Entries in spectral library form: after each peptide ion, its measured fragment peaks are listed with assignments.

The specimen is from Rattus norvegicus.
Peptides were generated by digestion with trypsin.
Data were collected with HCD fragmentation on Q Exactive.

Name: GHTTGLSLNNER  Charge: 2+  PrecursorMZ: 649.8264
- m/z 147.113; rel 47
- m/z 150.066; rel 64
- m/z 167.093; rel 234; ion a2
- m/z 171.544; rel 18
- m/z 175.119; rel 121; ion y1
- m/z 178.061; rel 224
- m/z 187.072; rel 19
- m/z 195.067; rel 31
- m/z 195.088; rel 999; ion b2
- m/z 199.072; rel 38
- m/z 204.136; rel 104
- m/z 212.604; rel 31
- m/z 212.623; rel 26
- m/z 217.063; rel 26
- m/z 221.129; rel 18
- m/z 234.099; rel 127
- m/z 237.123; rel 39
- m/z 244.093; rel 23; ion internal NE
- m/z 244.165; rel 44
- m/z 249.161; rel 18
- m/z 250.120; rel 37
- m/z 260.114; rel 28
- m/z 263.070; rel 90
- m/z 278.123; rel 104; ion b3-H2O
- m/z 296.134; rel 215; ion b3
- m/z 300.784; rel 23
- m/z 300.817; rel 29
- m/z 308.170; rel 24
- m/z 317.218; rel 35
- m/z 332.109; rel 51
- m/z 335.146; rel 32
- m/z 350.100; rel 32
- m/z 362.203; rel 20
- m/z 374.235; rel 31
- m/z 379.170; rel 40; ion b4-H2O
- m/z 390.169; rel 21
- m/z 397.181; rel 30; ion b4
- m/z 532.250; rel 29; ion y4
- m/z 534.289; rel 26
- m/z 549.279; rel 30; ion b6-H2O
- m/z 567.284; rel 26; ion b6
- m/z 585.301; rel 23
- m/z 591.277; rel 19
- m/z 621.317; rel 27; ion y11²⁺
- m/z 631.308; rel 21
- m/z 632.302; rel 72
- m/z 640.816; rel 69; ion precursor-H2O²⁺
- m/z 645.327; rel 27; ion y5
- m/z 691.354; rel 29
- m/z 719.371; rel 220
- m/z 732.360; rel 184; ion y6
- m/z 830.399; rel 24
- m/z 845.448; rel 52; ion y7
- m/z 902.469; rel 229; ion y8
- m/z 986.537; rel 25
- m/z 1003.515; rel 387; ion y9
- m/z 1036.480; rel 30
- m/z 1086.557; rel 125; ion y10-H2O
- m/z 1087.542; rel 48; ion y10-NH3
- m/z 1104.562; rel 513; ion y10
Confidence in the match: very strong

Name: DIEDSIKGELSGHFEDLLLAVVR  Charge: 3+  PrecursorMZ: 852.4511
- m/z 141.102; rel 36
- m/z 156.102; rel 35
- m/z 167.093; rel 47
- m/z 173.129; rel 39
- m/z 175.119; rel 190; ion y1
- m/z 183.113; rel 34
- m/z 201.102; rel 33
- m/z 201.124; rel 999; ion a2
- m/z 229.118; rel 315; ion b2
- m/z 243.134; rel 38; ion internal IE
- m/z 245.076; rel 37; ion internal ED
- m/z 274.187; rel 57; ion y2
- m/z 300.795; rel 48
- m/z 314.100; rel 98; ion internal EDS-H2O
- m/z 332.109; rel 53; ion internal EDS
- m/z 358.161; rel 123; ion b3
- m/z 373.255; rel 56; ion y3
- m/z 427.180; rel 35
- m/z 444.293; rel 192; ion y4
- m/z 473.187; rel 100; ion b4
- m/z 515.283; rel 36
- m/z 542.206; rel 163; ion b5-H2O
- m/z 557.376; rel 275; ion y5
- m/z 560.220; rel 148; ion b5
- m/z 572.299; rel 69
- m/z 655.289; rel 73; ion b6-H2O
- m/z 656.378; rel 69; ion y11²⁺
- m/z 670.461; rel 222; ion y6
- m/z 673.298; rel 34; ion b6
- m/z 677.333; rel 136
- m/z 684.887; rel 36; ion y12²⁺
- m/z 685.385; rel 42; ion y12²⁺ M+1
- m/z 691.333; rel 124; ion b13²⁺
- m/z 728.395; rel 43; ion y13²⁺
- m/z 750.874; rel 42
- m/z 764.864; rel 37; ion b14²⁺
- m/z 776.410; rel 64; ion y21³⁺
- m/z 783.544; rel 251; ion y7
- m/z 829.390; rel 49; ion b15²⁺
- m/z 877.978; rel 196; ion y16²⁺
- m/z 886.904; rel 105; ion b16²⁺
- m/z 898.569; rel 337; ion y8
- m/z 942.026; rel 179; ion y17²⁺
- m/z 943.472; rel 54
- m/z 943.947; rel 44
- m/z 987.462; rel 66; ion b9
- m/z 998.555; rel 43; ion y18²⁺
- m/z 1027.615; rel 574; ion y9
- m/z 1029.611; rel 58
- m/z 1042.086; rel 69; ion y19²⁺
- m/z 1042.570; rel 56
- m/z 1099.595; rel 104; ion y20²⁺
- m/z 1100.554; rel 87; ion b10
- m/z 1155.608; rel 52; ion y21-NH3²⁺
- m/z 1164.123; rel 96; ion y21²⁺
- m/z 1164.607; rel 120
- m/z 1174.681; rel 579; ion y10
- m/z 1244.603; rel 134; ion b12
- m/z 1311.734; rel 52; ion y11
- m/z 1368.779; rel 68; ion y12
- m/z 1369.762; rel 40
- m/z 1381.653; rel 46; ion b13
- m/z 1455.785; rel 61; ion y13
- m/z 1754.930; rel 42; ion y16
Confidence in the match: very strong

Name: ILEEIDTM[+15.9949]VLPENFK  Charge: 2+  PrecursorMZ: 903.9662
- m/z 147.113; rel 164; ion y1
- m/z 157.097; rel 206
- m/z 165.066; rel 45
- m/z 171.113; rel 69
- m/z 173.071; rel 118
- m/z 174.056; rel 136
- m/z 175.120; rel 61
- m/z 183.149; rel 111; ion internal LP-CO
- m/z 185.093; rel 135
- m/z 191.082; rel 153
- m/z 197.128; rel 49
- m/z 199.181; rel 415; ion a2
- m/z 200.141; rel 60
- m/z 201.124; rel 70; ion internal ID-CO
- m/z 211.145; rel 51; ion internal LP
- m/z 212.822; rel 61
- m/z 212.841; rel 63
- m/z 215.140; rel 46; ion internal LE-CO
- m/z 226.156; rel 51
- m/z 227.175; rel 343; ion b2
- m/z 228.134; rel 102
- m/z 229.119; rel 49; ion internal ID
- m/z 243.134; rel 130; ion internal LE
- m/z 244.166; rel 312
- m/z 247.111; rel 48; ion internal M[+15.9949]V
- m/z 251.151; rel 76
- m/z 259.093; rel 124; ion internal EE
- m/z 294.182; rel 66; ion y2
- m/z 300.815; rel 54
- m/z 325.146; rel 45
- m/z 356.218; rel 149; ion b3
- m/z 358.211; rel 104
- m/z 372.177; rel 196; ion internal LEE
- m/z 408.223; rel 158; ion y3
- m/z 411.399; rel 48
- m/z 454.170; rel 53
- m/z 460.217; rel 62
- m/z 485.261; rel 212; ion b4
- m/z 597.269; rel 46
- m/z 598.308; rel 47
- m/z 600.327; rel 84
- m/z 617.294; rel 53; ion y5-NH3
- m/z 624.333; rel 83
- m/z 634.319; rel 999; ion y5
- m/z 649.318; rel 44
- m/z 730.398; rel 55
- m/z 747.408; rel 261; ion y6
- m/z 770.434; rel 67
- m/z 800.334; rel 54
- m/z 841.476; rel 74
- m/z 846.473; rel 100; ion y7
- m/z 876.448; rel 101
- m/z 970.518; rel 101
- m/z 1055.467; rel 54
- m/z 1094.548; rel 108; ion y9
- m/z 1145.575; rel 128
- m/z 1154.550; rel 61
- m/z 1160.564; rel 63
- m/z 1209.572; rel 172; ion y10
- m/z 1220.619; rel 228
- m/z 1242.318; rel 53
- m/z 1333.696; rel 106
Confidence in the match: very strong

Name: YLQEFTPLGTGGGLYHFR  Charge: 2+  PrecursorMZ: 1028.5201
- m/z 171.149; rel 134
- m/z 175.118; rel 140; ion y1
- m/z 199.144; rel 167
- m/z 216.098; rel 161; ion internal GTG
- m/z 249.159; rel 164; ion a2
- m/z 258.108; rel 195; ion internal QE
- m/z 271.648; rel 62
- m/z 277.154; rel 139; ion b2
- m/z 278.151; rel 90
- m/z 300.795; rel 186
- m/z 322.185; rel 72; ion y2
- m/z 379.156; rel 72
- m/z 405.215; rel 117; ion b3
- m/z 459.248; rel 60; ion y3
- m/z 534.257; rel 78; ion b4
- m/z 562.300; rel 68
- m/z 687.335; rel 78
- m/z 688.338; rel 163
- m/z 700.358; rel 61
- m/z 760.274; rel 65
- m/z 906.452; rel 93; ion y8
- m/z 928.497; rel 137
- m/z 992.486; rel 261
- m/z 1007.500; rel 70; ion y9
- m/z 1011.534; rel 132
- m/z 1015.520; rel 159
- m/z 1064.529; rel 271; ion y10
- m/z 1079.518; rel 358
- m/z 1177.619; rel 72; ion y11
- m/z 1192.590; rel 181
- m/z 1274.662; rel 999; ion y12
- m/z 1276.632; rel 111
- m/z 1375.705; rel 241; ion y13
- m/z 1376.706; rel 243; ion y13 M+1
- m/z 1479.744; rel 115
- m/z 1522.750; rel 178
- m/z 1523.784; rel 165
- m/z 1642.792; rel 80
- m/z 1651.810; rel 120; ion y15
Confidence in the match: very strong

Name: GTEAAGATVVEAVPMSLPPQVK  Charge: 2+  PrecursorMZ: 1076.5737
- m/z 147.113; rel 42; ion y1
- m/z 175.119; rel 65
- m/z 201.124; rel 38; ion internal TV
- m/z 212.105; rel 30
- m/z 212.407; rel 74
- m/z 227.177; rel 36
- m/z 283.143; rel 40
- m/z 300.809; rel 82
- m/z 359.155; rel 55; ion b4
- m/z 401.305; rel 31
- m/z 412.185; rel 63; ion b5-H2O
- m/z 422.243; rel 43
- m/z 469.197; rel 56; ion b6-H2O
- m/z 471.292; rel 64; ion y4
- m/z 529.260; rel 47
- m/z 540.242; rel 117; ion b7-H2O
- m/z 550.329; rel 41
- m/z 558.257; rel 60; ion b7
- m/z 568.246; rel 71
- m/z 568.345; rel 999; ion y5
- m/z 570.242; rel 46
- m/z 623.267; rel 50
- m/z 641.290; rel 121; ion b8-H2O
- m/z 658.312; rel 38
- m/z 659.293; rel 55; ion b8
- m/z 667.371; rel 36
- m/z 669.329; rel 57
- m/z 681.429; rel 45; ion y6
- m/z 699.364; rel 65
- m/z 709.364; rel 67
- m/z 722.350; rel 41
- m/z 740.356; rel 177; ion b9-H2O
- m/z 758.359; rel 76; ion b9
- m/z 839.442; rel 54; ion b10-H2O
- m/z 921.367; rel 42
- m/z 996.554; rel 760; ion y9
- m/z 998.542; rel 82
- m/z 1010.454; rel 82
- m/z 1011.429; rel 49
- m/z 1058.505; rel 52
- m/z 1081.489; rel 98
- m/z 1095.622; rel 185; ion y10
- m/z 1138.565; rel 84; ion b13-H2O
- m/z 1156.561; rel 58
- m/z 1166.643; rel 158; ion y11
- m/z 1182.541; rel 56
- m/z 1183.545; rel 77
- m/z 1295.705; rel 195; ion y12
- m/z 1352.633; rel 70
- m/z 1394.762; rel 245; ion y13
- m/z 1395.778; rel 247
- m/z 1448.565; rel 41
- m/z 1454.677; rel 56
- m/z 1493.816; rel 105; ion y14
- m/z 1494.842; rel 79
- m/z 1594.882; rel 119; ion y15
- m/z 1722.950; rel 83; ion y17
- m/z 1723.915; rel 57
Confidence in the match: very strong

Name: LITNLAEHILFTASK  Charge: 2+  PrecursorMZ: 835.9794
- m/z 141.066; rel 187
- m/z 143.118; rel 159
- m/z 147.113; rel 373; ion y1
- m/z 159.077; rel 123
- m/z 159.092; rel 130
- m/z 167.082; rel 134
- m/z 169.134; rel 123
- m/z 171.113; rel 241
- m/z 175.119; rel 250
- m/z 185.092; rel 179
- m/z 185.165; rel 178
- m/z 197.129; rel 149
- m/z 199.181; rel 527; ion a2
- m/z 201.124; rel 143
- m/z 213.161; rel 131
- m/z 215.139; rel 199
- m/z 216.098; rel 312
- m/z 217.135; rel 122
- m/z 219.150; rel 224
- m/z 227.102; rel 167
- m/z 227.175; rel 320; ion b2
- m/z 228.135; rel 173
- m/z 234.145; rel 229; ion y2
- m/z 238.119; rel 269
- m/z 242.150; rel 133
- m/z 244.166; rel 127
- m/z 245.129; rel 182
- m/z 256.129; rel 540
- m/z 270.181; rel 564
- m/z 300.816; rel 189
- m/z 313.224; rel 163
- m/z 329.183; rel 168
- m/z 341.218; rel 999
- m/z 347.231; rel 134
- m/z 369.214; rel 214
- m/z 406.229; rel 233; ion y4
- m/z 412.292; rel 183
- m/z 440.288; rel 377
- m/z 442.268; rel 122; ion b4
- m/z 459.220; rel 177
- m/z 576.335; rel 202
- m/z 638.319; rel 137
- m/z 696.394; rel 269
- m/z 696.904; rel 140
- m/z 772.439; rel 340
- m/z 833.484; rel 293
- m/z 892.487; rel 152; ion b8
- m/z 904.506; rel 129
- m/z 916.525; rel 172; ion y8
- m/z 925.512; rel 390
- m/z 926.012; rel 638
- m/z 961.523; rel 238
- m/z 971.447; rel 122
- m/z 1018.554; rel 713
- m/z 1019.545; rel 219
- m/z 1045.566; rel 183; ion y9
- m/z 1116.600; rel 422; ion y10
- m/z 1119.605; rel 918
- m/z 1232.690; rel 714
- m/z 1331.750; rel 172
- m/z 1391.800; rel 158
- m/z 1444.734; rel 216
- m/z 1445.762; rel 124
- m/z 1522.699; rel 125
Confidence in the match: very strong